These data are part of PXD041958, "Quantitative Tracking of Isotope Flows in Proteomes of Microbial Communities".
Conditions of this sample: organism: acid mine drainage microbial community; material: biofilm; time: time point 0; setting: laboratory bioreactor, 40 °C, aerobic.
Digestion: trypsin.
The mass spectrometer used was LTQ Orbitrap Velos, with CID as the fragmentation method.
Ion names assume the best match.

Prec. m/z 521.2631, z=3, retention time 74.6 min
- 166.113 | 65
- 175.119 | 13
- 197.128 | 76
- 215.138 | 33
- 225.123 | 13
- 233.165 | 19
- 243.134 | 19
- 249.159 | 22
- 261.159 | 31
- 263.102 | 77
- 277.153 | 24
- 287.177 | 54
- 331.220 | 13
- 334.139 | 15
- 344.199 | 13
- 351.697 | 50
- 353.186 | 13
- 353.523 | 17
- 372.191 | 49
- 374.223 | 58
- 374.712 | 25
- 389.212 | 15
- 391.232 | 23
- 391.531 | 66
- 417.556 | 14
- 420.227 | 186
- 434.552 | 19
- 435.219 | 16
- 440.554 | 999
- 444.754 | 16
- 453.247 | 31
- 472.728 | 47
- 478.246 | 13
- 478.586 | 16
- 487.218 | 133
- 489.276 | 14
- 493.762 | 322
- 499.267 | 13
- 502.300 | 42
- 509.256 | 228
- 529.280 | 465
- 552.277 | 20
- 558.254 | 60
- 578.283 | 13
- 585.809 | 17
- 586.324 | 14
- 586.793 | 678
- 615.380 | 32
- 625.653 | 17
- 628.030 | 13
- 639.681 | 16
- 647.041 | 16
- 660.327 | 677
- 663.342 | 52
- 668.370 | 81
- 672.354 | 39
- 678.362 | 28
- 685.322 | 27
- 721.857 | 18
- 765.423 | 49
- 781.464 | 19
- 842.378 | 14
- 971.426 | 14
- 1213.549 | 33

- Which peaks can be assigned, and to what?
  175.12 (y1), 331.22 (y2), 166.11 (y2 2+), 287.18 (y4 2+), 351.70 (y5 2+), 420.23 (y6 2+), 493.76 (y7 2+), 529.28 (y8 2+), 586.79 (y9 2+), 391.53 (y9 3+), 660.33 (y10 2+), 440.55 (y10 3+), 478.25 (y11 3+), 243.13 (b2), 578.28 (y9-NH3 2+), 225.12 (b2-H2O), 372.19 (b3-H2O), 487.22 (b4-H2O), 558.25 (b5-H2O), 842.38 (b7-H2O), 971.43 (b8-H2O), 1213.55 (b10-H2O), 215.14 (a2), 233.17 (internal IF-CO), 261.16 (internal IF), 263.10 (internal FN[+0.9840]), 334.14 (internal FN[+0.9840]A)

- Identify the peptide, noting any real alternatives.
  EIFN[+0.9840]AFHELERR, near certain, 99%